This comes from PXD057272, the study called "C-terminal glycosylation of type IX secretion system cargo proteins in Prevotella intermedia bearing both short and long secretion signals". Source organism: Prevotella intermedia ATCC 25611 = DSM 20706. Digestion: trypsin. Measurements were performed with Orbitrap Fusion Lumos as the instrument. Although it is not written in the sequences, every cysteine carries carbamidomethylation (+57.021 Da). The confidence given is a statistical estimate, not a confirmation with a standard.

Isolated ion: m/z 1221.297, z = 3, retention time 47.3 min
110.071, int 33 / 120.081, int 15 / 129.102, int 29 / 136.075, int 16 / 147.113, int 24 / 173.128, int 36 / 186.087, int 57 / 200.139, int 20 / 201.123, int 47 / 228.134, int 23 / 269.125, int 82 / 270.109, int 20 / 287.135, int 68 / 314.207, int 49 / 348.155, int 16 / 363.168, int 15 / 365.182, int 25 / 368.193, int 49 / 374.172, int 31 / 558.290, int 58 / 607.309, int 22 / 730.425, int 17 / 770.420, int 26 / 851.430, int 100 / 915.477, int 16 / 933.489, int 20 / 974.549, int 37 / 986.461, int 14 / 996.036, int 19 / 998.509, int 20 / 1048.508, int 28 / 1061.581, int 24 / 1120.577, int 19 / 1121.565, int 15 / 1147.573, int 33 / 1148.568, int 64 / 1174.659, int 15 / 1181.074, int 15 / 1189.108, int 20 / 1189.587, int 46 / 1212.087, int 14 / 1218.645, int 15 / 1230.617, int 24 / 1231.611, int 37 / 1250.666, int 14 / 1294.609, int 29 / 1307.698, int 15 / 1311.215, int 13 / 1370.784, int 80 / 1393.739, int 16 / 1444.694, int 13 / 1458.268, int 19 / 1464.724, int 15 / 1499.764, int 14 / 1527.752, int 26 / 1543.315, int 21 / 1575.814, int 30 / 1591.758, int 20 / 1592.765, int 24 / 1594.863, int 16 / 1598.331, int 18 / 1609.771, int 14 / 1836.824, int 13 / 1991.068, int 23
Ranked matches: {"GQTVQSFETALFSM[Oxidation]KPGEISHPVLSPFGYHIIK": "90%"}
Modified residues: oxidation on M14 | Formula: C169H257N41O48S | Share of listed intensity explained: 36% | Cleavages seen: 11 of 32 | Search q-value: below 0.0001 | Order not fixed by the main ion series: G1-Q2, V4-L11, F12-K15, P16-I19, S20-H21, P22-V23, P26-F27, G28-I32
Peak identities:
110.071, int 33 immonium H / 120.081, int 15 immonium F / 129.102, int 29 y1-H2O+ / 136.075, int 16 immonium Y / 147.113, int 24 y1+ / 173.128, int 36 n/a / 186.087, int 57 b2+ / 200.139, int 20 n/a / 201.123, int 47 n/a / 228.134, int 23 n/a / 269.125, int 82 b3-H2O+ / 270.109, int 20 b3-NH3+ / 287.135, int 68 b3+ / 314.207, int 49 n/a / 348.155, int 16 n/a / 363.168, int 15 internal QSF / 365.182, int 25 n/a / 368.193, int 49 b4-H2O+ / 374.172, int 31 n/a / 558.290, int 58 n/a / 607.309, int 22 n/a / 730.425, int 17 y6+ / 770.420, int 26 n/a / 851.430, int 100 n/a / 915.477, int 16 n/a / 933.489, int 20 n/a / 974.549, int 37 y8+ / 986.461, int 14 n/a / 996.036, int 19 y18++ / 998.509, int 20 n/a / 1048.508, int 28 n/a / 1061.581, int 24 y9+ / 1120.577, int 19 n/a / 1121.565, int 15 n/a / 1147.573, int 33 n/a / 1148.568, int 64 n/a / 1174.659, int 15 y10+ / 1181.074, int 15 n/a / 1189.108, int 20 n/a / 1189.587, int 46 n/a / 1212.087, int 14 n/a / 1218.645, int 15 n/a / 1230.617, int 24 n/a / 1231.611, int 37 n/a / 1250.666, int 14 y22++ / 1294.609, int 29 n/a / 1307.698, int 15 n/a / 1311.215, int 13 n/a / 1370.784, int 80 y12+ / 1393.739, int 16 n/a / 1444.694, int 13 n/a / 1458.268, int 19 n/a / 1464.724, int 15 n/a / 1499.764, int 14 n/a / 1527.752, int 26 n/a / 1543.315, int 21 n/a / 1575.814, int 30 n/a / 1591.758, int 20 n/a / 1592.765, int 24 n/a / 1594.863, int 16 y14+ / 1598.331, int 18 n/a / 1609.771, int 14 n/a / 1836.824, int 13 n/a / 1991.068, int 23 y18+